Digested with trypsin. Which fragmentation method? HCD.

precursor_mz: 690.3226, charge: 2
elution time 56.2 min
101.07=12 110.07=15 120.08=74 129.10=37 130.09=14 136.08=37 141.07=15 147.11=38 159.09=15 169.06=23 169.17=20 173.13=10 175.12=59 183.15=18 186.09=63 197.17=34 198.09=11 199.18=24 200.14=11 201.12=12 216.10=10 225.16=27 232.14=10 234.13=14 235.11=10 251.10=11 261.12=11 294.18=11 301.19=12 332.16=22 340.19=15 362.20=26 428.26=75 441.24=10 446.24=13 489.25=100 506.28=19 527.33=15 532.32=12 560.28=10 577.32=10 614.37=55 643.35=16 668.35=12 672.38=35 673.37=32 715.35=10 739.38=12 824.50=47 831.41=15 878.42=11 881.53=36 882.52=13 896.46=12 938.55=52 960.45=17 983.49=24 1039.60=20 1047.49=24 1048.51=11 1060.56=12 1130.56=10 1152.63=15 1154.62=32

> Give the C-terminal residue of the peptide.
K, lysine.

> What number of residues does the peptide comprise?
A total of 11 residues.

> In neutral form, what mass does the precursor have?
Evaluating 2 × (m/z − 1.00728) gives 1378.631 Da.

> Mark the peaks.
120.08 imm F
129.10 y(1)-H2O
130.09 y(1)-NH3
136.08 imm Y
147.11 y(1)
169.06 b(2)-NH3
186.09 b(2)
668.35 y(5)
831.41 y(6)
896.46 y(7)-CH4SO
960.45 y(7)
983.49 y(8)-CH4SO
1047.49 y(8)
1130.56 y(9)-CH4SO

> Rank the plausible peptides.
ANFSEYM(+15.99)NFLK, probability 0.99

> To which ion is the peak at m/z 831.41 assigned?
For m/z 831.41, the assignment is y(6): the last 6 residues (YMNFLK), charge 1+.

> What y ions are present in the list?
y1, y5, y6, y7 and y8.

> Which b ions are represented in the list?
b2.